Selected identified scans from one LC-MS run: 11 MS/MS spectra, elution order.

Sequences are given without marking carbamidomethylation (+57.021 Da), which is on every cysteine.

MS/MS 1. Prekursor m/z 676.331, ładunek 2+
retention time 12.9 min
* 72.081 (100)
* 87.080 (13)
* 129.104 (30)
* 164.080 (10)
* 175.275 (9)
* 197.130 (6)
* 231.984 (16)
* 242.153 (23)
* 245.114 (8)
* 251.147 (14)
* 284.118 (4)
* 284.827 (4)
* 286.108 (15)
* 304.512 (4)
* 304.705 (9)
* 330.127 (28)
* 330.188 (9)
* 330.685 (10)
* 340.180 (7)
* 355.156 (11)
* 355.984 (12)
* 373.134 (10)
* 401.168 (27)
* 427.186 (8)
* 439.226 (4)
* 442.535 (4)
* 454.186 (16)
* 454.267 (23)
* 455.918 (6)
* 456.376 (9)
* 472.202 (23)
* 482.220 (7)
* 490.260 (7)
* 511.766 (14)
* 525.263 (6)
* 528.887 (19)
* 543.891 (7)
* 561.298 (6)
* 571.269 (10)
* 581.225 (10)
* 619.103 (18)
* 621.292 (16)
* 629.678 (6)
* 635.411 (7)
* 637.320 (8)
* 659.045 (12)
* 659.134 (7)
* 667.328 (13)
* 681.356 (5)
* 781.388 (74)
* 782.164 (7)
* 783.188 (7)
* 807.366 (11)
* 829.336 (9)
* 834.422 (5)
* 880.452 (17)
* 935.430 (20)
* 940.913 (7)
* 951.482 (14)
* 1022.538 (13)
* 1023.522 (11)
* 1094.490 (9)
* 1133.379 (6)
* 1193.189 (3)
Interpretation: DDVAAVPDDVHAK, fairly high
Bond coverage: 5 of 12; Observed mass: 1350.647 Da; Order not shown by the fragments: P7-K13
Peak labels: 72.081 imm. V | 330.127 b3+ | 401.168 b4+ | 454.186 b5-H2O+ | 472.202 b5+ | 511.766 y10++ | 561.298 y11++ | 571.269 b6+ | 667.328 p-H2O++ | 781.388 y7+ | 880.452 y8+ | 951.482 y9+ | 1022.538 y10+

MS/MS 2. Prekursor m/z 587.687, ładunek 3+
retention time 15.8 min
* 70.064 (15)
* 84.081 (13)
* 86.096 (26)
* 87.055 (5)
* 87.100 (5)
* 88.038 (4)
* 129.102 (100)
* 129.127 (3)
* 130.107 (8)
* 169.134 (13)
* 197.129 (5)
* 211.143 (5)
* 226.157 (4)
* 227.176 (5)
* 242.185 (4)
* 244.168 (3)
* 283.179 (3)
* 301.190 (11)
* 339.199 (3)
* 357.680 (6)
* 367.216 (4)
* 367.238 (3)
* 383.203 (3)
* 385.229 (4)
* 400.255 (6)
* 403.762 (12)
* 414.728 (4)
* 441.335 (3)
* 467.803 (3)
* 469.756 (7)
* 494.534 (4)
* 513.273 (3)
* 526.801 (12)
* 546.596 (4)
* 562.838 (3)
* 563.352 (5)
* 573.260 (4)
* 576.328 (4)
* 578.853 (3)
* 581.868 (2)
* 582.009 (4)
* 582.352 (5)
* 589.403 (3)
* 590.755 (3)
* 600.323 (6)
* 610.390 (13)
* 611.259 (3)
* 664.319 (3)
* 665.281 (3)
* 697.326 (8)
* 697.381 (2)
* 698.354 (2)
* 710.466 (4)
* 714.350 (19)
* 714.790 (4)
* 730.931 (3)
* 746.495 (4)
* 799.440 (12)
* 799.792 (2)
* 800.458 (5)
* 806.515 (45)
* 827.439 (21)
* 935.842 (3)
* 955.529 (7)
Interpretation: LRNESNLKPVPIVGPK, high
Bond coverage: 9 of 15; Observed mass: 1760.039 Da; Order not shown by the fragments: L1-E4, S5-N6, P11-I12, P15-K16
Peak labels: 70.064 imm. P | 84.081 imm. K-NH3 | 86.096 imm. L/I | 87.055 imm. N | 87.100 imm. L/I iso1 | 129.102 y1-H2O+ | 130.107 y1-H2O+ iso1 | 169.134 int(PV-CO) | 197.129 int(PV) | 211.143 int(PI) | 226.157 y2-H2O+ | 242.185 int(LK) | 244.168 y2+ | 301.190 y3+ | 357.680 b6++ | 367.216 b3-NH3+ | 400.255 y4+ | 403.762 y8++ | 467.803 y9++ | 469.756 b8-NH3++ | 513.273 b4+ | 526.801 b9++ | 563.352 int(PVPIVG) | 576.328 b10++ | 582.009 p-NH3+++ | 610.390 y6+ | 697.326 b6-NH3+ | 714.350 b6+ | 730.931 b13++ | 799.440 a7+ | 806.515 y8+ | 827.439 b7+ | 955.529 b8+

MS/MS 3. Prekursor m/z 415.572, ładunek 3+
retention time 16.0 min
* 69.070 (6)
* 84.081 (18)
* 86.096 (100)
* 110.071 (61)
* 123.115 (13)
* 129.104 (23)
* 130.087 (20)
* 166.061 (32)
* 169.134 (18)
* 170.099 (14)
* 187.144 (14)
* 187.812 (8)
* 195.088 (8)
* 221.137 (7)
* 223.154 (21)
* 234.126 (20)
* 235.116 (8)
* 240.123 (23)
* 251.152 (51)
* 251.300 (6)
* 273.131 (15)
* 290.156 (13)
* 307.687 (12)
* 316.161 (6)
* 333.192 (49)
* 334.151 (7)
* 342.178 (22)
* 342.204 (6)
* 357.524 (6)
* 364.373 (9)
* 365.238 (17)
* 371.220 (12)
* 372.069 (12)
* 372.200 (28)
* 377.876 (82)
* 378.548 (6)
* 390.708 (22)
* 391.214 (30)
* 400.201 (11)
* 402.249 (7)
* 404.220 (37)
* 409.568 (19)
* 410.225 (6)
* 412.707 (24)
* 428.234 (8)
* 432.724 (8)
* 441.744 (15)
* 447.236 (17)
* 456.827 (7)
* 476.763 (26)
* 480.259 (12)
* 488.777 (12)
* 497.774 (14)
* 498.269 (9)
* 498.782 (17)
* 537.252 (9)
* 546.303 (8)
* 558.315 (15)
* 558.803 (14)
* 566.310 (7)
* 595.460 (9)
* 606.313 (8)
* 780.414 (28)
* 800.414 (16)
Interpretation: IHLTPHVNWK, high
Bond coverage: 7 of 9; Observed mass: 1243.694 Da; Order not shown by the fragments: L3-T4, W9-K10
Peak labels: 84.081 imm. K-NH3 | 86.096 imm. L/I | 110.071 imm. H | 129.104 y1-H2O+ | 130.087 y1-NH3+ | 223.154 a2+ | 251.152 b2+ | 316.161 y2-NH3+ | 333.192 y2+ | 342.178 y5++ | 377.876 y9+++ | 390.708 y6++ | 409.568 p-H2O+++ | 432.724 y7-NH3++ | 447.236 y3+ | 488.777 y8-H2O++ | 497.774 y8++ | 537.252 int(HVNW) | 546.303 y4+ | 566.310 y9++ | 780.414 y6+

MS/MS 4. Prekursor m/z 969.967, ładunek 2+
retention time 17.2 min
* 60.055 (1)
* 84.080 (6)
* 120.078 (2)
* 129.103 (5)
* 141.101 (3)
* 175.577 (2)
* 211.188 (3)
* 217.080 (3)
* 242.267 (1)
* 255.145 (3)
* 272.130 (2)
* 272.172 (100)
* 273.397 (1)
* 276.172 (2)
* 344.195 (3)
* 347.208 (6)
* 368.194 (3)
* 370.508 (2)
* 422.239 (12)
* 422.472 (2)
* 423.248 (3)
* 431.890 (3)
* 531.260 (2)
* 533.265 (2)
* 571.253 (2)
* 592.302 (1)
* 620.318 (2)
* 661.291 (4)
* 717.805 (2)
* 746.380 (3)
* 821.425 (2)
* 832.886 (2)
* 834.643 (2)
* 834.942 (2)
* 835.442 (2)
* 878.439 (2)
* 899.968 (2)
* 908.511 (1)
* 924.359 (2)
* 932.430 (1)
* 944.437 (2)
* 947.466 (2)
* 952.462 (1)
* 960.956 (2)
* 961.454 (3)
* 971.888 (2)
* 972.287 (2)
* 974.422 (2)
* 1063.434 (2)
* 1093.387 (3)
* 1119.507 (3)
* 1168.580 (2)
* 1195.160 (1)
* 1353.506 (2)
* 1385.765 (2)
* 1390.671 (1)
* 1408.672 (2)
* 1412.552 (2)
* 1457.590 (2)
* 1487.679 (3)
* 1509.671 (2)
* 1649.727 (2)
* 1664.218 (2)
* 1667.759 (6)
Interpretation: FKAGESSLGGEMTISGDPR, fairly high
Bond coverage: 6 of 18; Observed mass: 1937.919 Da; Order not shown by the fragments: F1-K2, G4-E5, S6-L8, G9-I14, S15-D17, P18-R19
Peak labels: 84.080 imm. K-NH3 | 217.080 int(ES) | 255.145 y2-NH3+ | 272.172 y2+ | 276.172 b2+ | 347.208 b3+ | 531.260 y5+ | 533.265 b5+ | 960.956 p-H2O++ | 961.454 p-NH3++ | 1119.507 y11+ | 1390.671 b14-H2O+ | 1408.672 b14+ | 1649.727 b17-H2O+ | 1667.759 b17+

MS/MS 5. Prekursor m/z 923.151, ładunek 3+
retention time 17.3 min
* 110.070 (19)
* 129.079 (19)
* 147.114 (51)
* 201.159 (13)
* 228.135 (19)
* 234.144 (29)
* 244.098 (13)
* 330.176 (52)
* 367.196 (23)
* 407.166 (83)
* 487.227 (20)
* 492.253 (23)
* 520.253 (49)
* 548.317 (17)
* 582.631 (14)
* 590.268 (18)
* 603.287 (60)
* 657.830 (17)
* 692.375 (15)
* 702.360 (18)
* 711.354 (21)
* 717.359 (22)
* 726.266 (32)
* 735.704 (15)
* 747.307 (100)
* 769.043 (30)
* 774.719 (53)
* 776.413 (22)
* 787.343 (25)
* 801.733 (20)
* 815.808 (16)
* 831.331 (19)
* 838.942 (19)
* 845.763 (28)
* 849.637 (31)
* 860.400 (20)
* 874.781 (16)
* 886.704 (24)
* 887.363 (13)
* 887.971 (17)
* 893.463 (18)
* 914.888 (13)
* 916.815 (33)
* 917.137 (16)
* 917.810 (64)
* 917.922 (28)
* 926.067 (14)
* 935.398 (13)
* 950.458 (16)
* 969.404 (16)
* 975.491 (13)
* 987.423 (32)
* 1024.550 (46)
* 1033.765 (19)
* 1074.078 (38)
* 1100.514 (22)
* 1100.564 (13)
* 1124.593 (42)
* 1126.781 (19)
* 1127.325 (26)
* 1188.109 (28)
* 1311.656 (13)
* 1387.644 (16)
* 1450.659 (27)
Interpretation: (-17.03)-QGTHITVVSHSRPVGHCLEAATVLSK, fairly high
Bond coverage: 8 of 25; Observed mass: 2766.431 Da; Order not shown by the fragments: Q1-H4, V8-H16, C17-L18, E19-L24
Peak labels: 110.070 imm. H | 147.114 y1+ | 234.144 y2+ | 407.166 b4+ | 520.253 b5+ | 603.287 b6-H2O+ | 702.360 b7-H2O+ | 838.942 b16++ | 917.137 p-H2O+++ | 975.491 b18++ | 1024.550 y19++ | 1074.078 y20++ | 1124.593 y21++

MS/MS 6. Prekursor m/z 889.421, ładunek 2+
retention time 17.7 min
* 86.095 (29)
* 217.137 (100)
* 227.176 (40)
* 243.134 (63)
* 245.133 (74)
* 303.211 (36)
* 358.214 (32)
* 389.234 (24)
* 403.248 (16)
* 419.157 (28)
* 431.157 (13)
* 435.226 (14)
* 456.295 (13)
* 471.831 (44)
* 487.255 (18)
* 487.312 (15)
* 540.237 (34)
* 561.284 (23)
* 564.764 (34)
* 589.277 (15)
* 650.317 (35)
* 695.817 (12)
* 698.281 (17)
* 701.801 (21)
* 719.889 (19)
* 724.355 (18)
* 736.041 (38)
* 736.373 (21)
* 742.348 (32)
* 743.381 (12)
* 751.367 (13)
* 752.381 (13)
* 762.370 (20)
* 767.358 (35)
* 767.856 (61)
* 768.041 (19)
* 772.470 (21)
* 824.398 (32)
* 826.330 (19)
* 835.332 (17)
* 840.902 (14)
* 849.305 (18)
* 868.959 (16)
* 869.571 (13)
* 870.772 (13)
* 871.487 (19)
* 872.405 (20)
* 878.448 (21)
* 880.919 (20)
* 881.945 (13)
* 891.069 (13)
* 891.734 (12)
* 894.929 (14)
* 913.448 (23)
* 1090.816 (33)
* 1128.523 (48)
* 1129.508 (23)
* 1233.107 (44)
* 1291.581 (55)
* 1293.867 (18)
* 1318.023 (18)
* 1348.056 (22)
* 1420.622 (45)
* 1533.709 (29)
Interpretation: MLLEYTDTSYEEKR, high
Bond coverage: 7 of 13; Observed mass: 1776.827 Da; Order not shown by the fragments: M1-L2, D7-S9, Y10-E12, K13-R14
Peak labels: 86.095 imm. L/I | 217.137 a2+ | 245.133 b2+ | 303.211 y2+ | 358.214 b3+ | 487.255 b4+ | 564.764 y9++ | 650.317 b5+ | 701.801 y11-H2O++ | 724.355 y5+ | 751.367 b6+ | 767.358 y12++ | 767.856 y12++ iso1 | 880.919 p-NH3++ | 1128.523 y9+ | 1291.581 y10+ | 1420.622 y11+ | 1533.709 y12+

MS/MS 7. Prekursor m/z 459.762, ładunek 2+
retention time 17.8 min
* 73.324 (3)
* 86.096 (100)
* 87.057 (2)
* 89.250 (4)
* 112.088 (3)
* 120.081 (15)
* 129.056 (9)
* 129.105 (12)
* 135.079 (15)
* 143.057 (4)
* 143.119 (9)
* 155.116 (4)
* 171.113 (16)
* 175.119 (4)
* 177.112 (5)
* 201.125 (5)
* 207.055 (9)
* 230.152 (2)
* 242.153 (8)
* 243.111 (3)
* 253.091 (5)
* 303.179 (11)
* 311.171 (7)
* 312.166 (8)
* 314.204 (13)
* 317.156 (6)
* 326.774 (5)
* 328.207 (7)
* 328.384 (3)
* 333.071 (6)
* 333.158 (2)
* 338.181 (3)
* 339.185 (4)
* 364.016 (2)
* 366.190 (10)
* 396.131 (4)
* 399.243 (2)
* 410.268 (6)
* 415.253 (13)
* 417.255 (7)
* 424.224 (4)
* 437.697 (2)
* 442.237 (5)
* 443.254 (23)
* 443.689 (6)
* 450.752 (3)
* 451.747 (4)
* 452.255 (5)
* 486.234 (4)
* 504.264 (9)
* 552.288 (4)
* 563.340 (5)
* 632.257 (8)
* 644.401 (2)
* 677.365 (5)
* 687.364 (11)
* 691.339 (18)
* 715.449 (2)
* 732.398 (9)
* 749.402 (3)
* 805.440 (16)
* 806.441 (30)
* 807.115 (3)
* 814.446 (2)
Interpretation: IGANFLQR, high
Bond coverage: 6 of 7; Observed mass: 917.509 Da; Order not shown by the fragments: F5-L6
Peak labels: 86.096 imm. L/I | 87.057 imm. N | 112.088 imm. R-NH3 | 120.081 imm. F | 143.119 a2+ | 171.113 b2+ | 175.119 y1+ | 242.153 b3+ | 243.111 int(GAN) | 303.179 y2+ | 333.158 int(ANF) | 338.181 b4-H2O+ | 339.185 y5++ | 366.190 y6-NH3++ | 450.752 p-H2O++ | 486.234 b5-NH3+ | 563.340 y4+ | 677.365 y5+ | 805.440 y7+

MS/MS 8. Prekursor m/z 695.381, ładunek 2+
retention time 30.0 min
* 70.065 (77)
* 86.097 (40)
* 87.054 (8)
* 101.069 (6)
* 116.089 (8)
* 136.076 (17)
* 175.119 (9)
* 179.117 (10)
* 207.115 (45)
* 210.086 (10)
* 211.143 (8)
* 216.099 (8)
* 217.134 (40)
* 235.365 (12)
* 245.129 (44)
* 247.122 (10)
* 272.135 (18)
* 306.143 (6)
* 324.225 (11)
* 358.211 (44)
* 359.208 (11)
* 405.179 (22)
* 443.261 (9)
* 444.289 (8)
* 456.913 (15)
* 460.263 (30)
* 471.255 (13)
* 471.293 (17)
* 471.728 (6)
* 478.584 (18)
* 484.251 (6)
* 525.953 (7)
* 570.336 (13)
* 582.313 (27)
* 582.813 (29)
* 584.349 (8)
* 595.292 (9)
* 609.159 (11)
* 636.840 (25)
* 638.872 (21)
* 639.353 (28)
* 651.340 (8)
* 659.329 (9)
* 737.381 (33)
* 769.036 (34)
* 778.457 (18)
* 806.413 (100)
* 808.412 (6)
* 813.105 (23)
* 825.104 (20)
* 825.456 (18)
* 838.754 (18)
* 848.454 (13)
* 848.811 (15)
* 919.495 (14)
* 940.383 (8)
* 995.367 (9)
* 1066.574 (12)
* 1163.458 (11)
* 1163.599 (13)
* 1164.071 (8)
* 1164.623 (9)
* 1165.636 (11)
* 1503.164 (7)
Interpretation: (+42.01)-ALPFLPGYSLNR, fairly high
Bond coverage: 5 of 11; Observed mass: 1388.747 Da; Order not shown by the fragments: A1-L2, P6-N11
Peak labels: 70.065 imm. P | 86.097 imm. L/I | 87.054 imm. N | 136.076 imm. Y | 175.119 y1+ | 272.135 y2-NH3+ | 358.211 int(LPF) | 405.179 int(PGYS) | 443.261 a4+ | 471.255 b4+ | 471.293 int(LPFL) | 582.313 y10++ | 582.813 y10++ iso1 | 584.349 b5+ | 806.413 y7+ | 919.495 y8+ | 1066.574 y9+ | 1163.599 y10+

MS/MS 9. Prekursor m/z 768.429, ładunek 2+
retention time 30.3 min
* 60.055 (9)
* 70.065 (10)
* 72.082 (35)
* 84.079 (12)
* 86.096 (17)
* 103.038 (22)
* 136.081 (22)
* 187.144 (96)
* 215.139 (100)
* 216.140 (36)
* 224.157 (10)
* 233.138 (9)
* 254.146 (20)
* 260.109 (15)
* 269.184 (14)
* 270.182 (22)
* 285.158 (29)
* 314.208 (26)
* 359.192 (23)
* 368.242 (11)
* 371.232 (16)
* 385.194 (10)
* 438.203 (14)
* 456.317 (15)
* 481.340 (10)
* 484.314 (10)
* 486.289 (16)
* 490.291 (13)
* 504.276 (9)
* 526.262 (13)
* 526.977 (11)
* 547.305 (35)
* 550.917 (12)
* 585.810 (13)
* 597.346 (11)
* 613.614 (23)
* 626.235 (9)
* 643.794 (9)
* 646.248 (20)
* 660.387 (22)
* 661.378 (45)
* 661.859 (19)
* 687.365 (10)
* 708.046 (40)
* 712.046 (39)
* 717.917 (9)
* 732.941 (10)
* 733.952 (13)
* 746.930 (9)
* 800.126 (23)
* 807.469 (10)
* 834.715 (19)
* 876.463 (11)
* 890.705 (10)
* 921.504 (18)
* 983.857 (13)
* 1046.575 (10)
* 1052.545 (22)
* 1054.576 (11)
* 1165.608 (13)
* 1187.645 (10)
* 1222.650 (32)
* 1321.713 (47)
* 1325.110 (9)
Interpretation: TIVGLMNFIGLETK, high
Bond coverage: 10 of 13; Observed mass: 1534.843 Da; Order not shown by the fragments: L11-K14
Peak labels: 72.082 imm. V | 84.079 imm. K-NH3 | 86.096 imm. L/I | 187.144 a2+ | 215.139 b2+ | 270.182 int(IVG) | 314.208 b3+ | 359.192 y3-H2O+ | 371.232 b4+ | 456.317 a5+ | 484.314 b5+ | 490.291 y4+ | 547.305 y5+ | 597.346 b6-H2O+ | 660.387 y6+ | 717.917 y13++ | 807.469 y7+ | 876.463 b8+ | 921.504 y8+ | 1046.575 b10+ | 1052.545 y9+ | 1165.608 y10+ | 1222.650 y11+ | 1321.713 y12+

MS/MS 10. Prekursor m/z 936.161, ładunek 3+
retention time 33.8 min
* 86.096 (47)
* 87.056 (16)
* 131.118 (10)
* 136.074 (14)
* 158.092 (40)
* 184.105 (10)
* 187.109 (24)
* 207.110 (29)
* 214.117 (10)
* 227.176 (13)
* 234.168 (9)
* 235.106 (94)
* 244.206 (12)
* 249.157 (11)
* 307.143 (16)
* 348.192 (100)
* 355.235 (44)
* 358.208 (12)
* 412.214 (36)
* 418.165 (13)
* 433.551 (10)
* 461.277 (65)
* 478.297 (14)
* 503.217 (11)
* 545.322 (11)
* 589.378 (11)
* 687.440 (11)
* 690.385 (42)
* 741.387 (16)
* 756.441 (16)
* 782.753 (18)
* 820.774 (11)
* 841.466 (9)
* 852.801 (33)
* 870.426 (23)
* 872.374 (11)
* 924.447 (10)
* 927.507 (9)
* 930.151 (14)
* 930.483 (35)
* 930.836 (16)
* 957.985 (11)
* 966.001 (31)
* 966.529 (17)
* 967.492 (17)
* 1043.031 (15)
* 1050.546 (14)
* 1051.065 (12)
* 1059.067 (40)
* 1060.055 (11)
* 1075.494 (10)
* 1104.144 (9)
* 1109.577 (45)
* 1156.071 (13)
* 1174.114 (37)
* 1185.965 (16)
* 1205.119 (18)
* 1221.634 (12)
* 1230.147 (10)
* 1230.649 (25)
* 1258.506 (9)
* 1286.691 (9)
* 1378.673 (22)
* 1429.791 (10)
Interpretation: AYLLQTSVNCNLSLYEHLVNLLTK, fairly high
Bond coverage: 8 of 23; Observed mass: 2805.461 Da; Order not shown by the fragments: A1-Y2, S7-V8, N9-L12, S13-L18, V19-K24
Peak labels: 86.096 imm. L/I | 87.056 imm. N | 136.074 imm. Y | 187.109 int(SV) | 207.110 a2+ | 214.117 int(VN) | 227.176 int(LL) | 235.106 b2+ | 348.192 b3+ | 355.235 int(LLQ) | 461.277 b4+ | 687.440 y6+ | 690.385 b6+ | 930.151 p-H2O+++ | 930.483 p-NH3+++ | 966.001 y16++ | 1050.546 y18-NH3++ | 1059.067 y18++ | 1109.577 y19++ | 1221.634 y21-NH3++ | 1230.147 y21++ | 1230.649 y21++ iso1 | 1286.691 y22++ | 1429.791 y12+

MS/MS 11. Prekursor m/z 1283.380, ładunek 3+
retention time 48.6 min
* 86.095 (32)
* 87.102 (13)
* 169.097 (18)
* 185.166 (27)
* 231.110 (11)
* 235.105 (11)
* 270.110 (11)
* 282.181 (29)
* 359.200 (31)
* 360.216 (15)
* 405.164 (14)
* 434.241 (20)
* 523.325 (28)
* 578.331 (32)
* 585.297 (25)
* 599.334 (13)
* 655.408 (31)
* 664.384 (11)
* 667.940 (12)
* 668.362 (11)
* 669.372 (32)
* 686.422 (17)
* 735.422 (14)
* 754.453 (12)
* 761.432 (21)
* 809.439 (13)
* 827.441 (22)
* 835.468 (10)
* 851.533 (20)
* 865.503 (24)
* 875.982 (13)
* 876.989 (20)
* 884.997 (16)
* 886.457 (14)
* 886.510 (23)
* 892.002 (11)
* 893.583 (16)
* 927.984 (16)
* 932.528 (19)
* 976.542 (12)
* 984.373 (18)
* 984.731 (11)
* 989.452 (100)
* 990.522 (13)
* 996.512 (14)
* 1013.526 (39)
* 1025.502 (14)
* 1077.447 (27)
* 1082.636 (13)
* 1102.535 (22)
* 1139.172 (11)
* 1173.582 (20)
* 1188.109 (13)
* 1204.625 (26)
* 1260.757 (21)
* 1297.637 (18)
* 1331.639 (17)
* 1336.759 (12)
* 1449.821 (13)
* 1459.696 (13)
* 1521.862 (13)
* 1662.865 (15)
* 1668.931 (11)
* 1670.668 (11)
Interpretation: VILGTDDLWPLLLAFTIIPAILQSAALPFCPESPR, fairly high
Bond coverage: 12 of 34; Observed mass: 3847.118 Da; Order not shown by the fragments: V1-D6, D7-L8, P10-L12, A14-L22, S24-A25, P28-C30, P31-E32, S33-R35
Peak labels: 86.095 imm. L/I | 185.166 a2+ | 282.181 int(IPA) | 359.200 y3+ | 523.325 int(PAILQ) | 585.297 y5+ | 599.334 b6+ | 809.439 b8-H2O+ | 827.441 b8+ | 989.452 y8+ | 1013.526 b9+ | 1102.535 y9+ | 1173.582 y10+ | 1331.639 y12+ | 1336.759 b12+ | 1449.821 b13+ | 1459.696 y13+

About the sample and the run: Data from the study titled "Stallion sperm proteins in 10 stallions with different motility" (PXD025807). The sample derives from Equus caballus. Digestion enzyme: trypsin. The data were collected using CID fragmentation.